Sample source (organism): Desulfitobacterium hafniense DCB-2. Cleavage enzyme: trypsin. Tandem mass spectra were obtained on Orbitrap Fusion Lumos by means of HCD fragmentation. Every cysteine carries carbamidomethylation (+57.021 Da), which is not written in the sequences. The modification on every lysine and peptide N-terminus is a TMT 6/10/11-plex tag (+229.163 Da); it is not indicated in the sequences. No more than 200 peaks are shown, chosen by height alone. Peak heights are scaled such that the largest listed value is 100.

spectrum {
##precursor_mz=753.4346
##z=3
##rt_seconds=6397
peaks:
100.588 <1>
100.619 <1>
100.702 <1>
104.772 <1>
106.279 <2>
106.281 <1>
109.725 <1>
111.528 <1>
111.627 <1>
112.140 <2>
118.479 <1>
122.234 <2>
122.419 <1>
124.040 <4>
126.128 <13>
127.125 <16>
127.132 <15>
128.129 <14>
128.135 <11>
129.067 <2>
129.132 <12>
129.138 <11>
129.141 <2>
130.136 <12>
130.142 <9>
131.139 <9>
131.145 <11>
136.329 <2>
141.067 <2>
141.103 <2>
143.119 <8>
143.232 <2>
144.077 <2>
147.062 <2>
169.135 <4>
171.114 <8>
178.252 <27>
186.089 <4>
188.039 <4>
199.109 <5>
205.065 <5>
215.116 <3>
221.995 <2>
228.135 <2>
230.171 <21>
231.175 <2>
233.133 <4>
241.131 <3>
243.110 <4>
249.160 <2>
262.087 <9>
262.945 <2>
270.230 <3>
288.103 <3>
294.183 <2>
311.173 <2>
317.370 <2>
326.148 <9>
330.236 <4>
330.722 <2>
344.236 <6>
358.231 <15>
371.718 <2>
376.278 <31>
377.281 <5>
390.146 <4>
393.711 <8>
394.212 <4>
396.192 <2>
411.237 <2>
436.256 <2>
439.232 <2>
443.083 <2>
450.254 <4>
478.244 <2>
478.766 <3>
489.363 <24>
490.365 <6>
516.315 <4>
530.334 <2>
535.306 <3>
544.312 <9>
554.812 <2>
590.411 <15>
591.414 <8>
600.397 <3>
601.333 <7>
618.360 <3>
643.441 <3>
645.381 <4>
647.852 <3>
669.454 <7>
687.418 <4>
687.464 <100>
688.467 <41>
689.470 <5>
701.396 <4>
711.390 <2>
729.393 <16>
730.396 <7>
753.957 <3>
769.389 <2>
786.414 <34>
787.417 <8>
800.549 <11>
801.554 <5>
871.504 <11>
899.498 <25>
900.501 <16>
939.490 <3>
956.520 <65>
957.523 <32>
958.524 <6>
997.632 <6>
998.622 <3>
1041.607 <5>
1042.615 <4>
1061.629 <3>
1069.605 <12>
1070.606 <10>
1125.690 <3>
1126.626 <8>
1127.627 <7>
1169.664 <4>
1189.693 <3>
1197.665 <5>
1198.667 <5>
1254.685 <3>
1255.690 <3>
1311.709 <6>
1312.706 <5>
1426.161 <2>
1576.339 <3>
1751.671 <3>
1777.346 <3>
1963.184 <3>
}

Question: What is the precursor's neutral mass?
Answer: Computed: 2257.282 Da. Method: (m/z − 1.00728) × 3.

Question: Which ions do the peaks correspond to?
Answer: 376.278 is y1 | 489.363 is y2 | 590.411 is y3 | 687.464 is y4 | 344.236 is y4 2+ | 800.549 is y5 | 1061.629 is y8 | 1189.693 is y10 | 358.231 is b1 | 544.312 is b2 | 601.333 is b3 | 729.393 is b4 | 786.414 is b5 | 899.498 is b6 | 956.520 is b7 | 1069.605 is b8 | 1126.626 is b9 | 1197.665 is b10 | 1254.685 is b11 | 1311.709 is b12 | 669.454 is y4-H2O | 997.632 is y8-CH4SO | 1125.690 is y10-CH4SO | 769.389 is b5-NH3 | 939.490 is b7-NH3 | 330.236 is a1 | 516.315 is a2 | 701.396 is a4 | 871.504 is a6 | 1041.607 is a8 | 1169.664 is a10 | 129.067 is GA internal | 143.119 is GL-CO internal | 171.114 is GL internal | 186.089 is GQ internal | 199.109 is PT internal | 205.065 is GM[Oxidation] internal | 228.135 is GLG internal | 243.110 is GQG internal | 262.087 is GGM[Oxidation] internal | 230.171 is intact tag | 126.128 is reporter ion | 127.125 is reporter ion | 127.132 is reporter ion | 128.129 is reporter ion | 128.135 is reporter ion | 129.132 is reporter ion | 129.138 is reporter ion | 129.141 is reporter ion | 130.136 is reporter ion | 130.142 is reporter ion | 131.139 is reporter ion | 131.145 is reporter ion | 231.175 is intact tag 13C | 377.281 is y1 13C | 490.365 is y2 13C | 591.414 is y3 13C | 688.467 is y4 13C | 689.470 is y4 13C2 | 730.396 is b4 13C | 787.417 is b5 13C | 801.554 is y5 13C | 900.501 is b6 13C | 957.523 is b7 13C | 958.524 is b7 13C2 | 1042.615 is a8 13C | 1070.606 is b8 13C | 1127.627 is b9 13C | 1198.667 is b10 13C | 1255.690 is b11 13C | 1312.706 is b12 13C

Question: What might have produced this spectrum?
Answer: QWGQGLGIGAGGM[Oxidation]LPTLK (99%)

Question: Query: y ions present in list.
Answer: y1, y2, y3, y4, y5, y8 and y10.

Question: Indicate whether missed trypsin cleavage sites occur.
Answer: Zero missed sites.